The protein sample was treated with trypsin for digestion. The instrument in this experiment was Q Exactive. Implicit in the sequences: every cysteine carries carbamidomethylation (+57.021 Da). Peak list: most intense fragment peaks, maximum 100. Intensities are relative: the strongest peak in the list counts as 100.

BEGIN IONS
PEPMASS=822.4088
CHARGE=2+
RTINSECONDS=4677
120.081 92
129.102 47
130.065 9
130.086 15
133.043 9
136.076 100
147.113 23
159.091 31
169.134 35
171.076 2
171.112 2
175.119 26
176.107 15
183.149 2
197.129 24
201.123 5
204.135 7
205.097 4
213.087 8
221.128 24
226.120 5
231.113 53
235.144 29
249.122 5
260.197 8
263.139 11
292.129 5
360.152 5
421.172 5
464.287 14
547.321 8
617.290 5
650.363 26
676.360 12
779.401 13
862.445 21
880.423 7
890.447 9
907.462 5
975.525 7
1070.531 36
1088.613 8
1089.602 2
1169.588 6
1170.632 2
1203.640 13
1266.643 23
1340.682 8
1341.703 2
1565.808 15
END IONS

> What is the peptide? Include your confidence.
FTEPVYQEWGFLK
Probability: 0.99

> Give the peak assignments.
Imm-Y 136.076, Imm-F 120.081, b2-H2O 231.113, y1-H2O 129.102, y8 1070.531, internal PV-CO 169.134, Imm-W 159.091, internal VY-CO 235.144, y5 650.363, a2 221.128, internal PV 197.129, y1 147.113, y10 1266.643, y1-NH3 130.086, y4 464.287, y6 779.401, internal VY 263.139, y7-NH3 890.447, y2 260.197, y9 1169.588, y7 907.462, internal PVYQE 617.290, b2 249.122, b3-H2O 360.152, internal YQ 292.129, internal YQE 421.172, internal GF 205.097

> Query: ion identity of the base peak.
The m/z 136.076 peak is Imm-Y, meaning the immonium ion of tyrosine.

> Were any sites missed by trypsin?
None were missed.